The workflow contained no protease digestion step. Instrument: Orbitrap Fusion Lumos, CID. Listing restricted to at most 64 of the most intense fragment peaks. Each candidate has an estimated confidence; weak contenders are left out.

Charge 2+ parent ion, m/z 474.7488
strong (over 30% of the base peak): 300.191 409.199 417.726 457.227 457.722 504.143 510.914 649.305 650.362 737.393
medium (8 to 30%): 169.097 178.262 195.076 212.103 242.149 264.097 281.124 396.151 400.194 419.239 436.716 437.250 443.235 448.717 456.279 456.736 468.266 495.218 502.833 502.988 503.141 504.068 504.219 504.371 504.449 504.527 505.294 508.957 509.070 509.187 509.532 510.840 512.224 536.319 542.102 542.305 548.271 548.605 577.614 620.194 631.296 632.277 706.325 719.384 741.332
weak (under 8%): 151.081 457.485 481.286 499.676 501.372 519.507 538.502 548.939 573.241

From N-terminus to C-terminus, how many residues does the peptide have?
Residues: 9.

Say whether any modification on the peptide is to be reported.
No, none to report.

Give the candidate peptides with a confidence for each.
NPSNVHPAL
Confidence: near certain

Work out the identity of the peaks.
169.097 → int. PA
195.076 → b2-NH3+
212.103 → b2+
281.124 → b3-H2O+
300.191 → y3+
396.151 → b4-NH3+
400.194 → b8-H2O++
409.199 → b8++
417.726 → y8++
419.239 → y4-H2O+
437.250 → y4+
495.218 → b5-NH3+
536.319 → y5+
631.296 → b6-H2O+
632.277 → b6-NH3+
649.305 → b6+
650.362 → y6+
719.384 → y7-H2O+
737.393 → y7+

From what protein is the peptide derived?
RNA-binding protein with multiple splicing 2 (RBPMS2, Q6ZRY4), residues 122 to 130.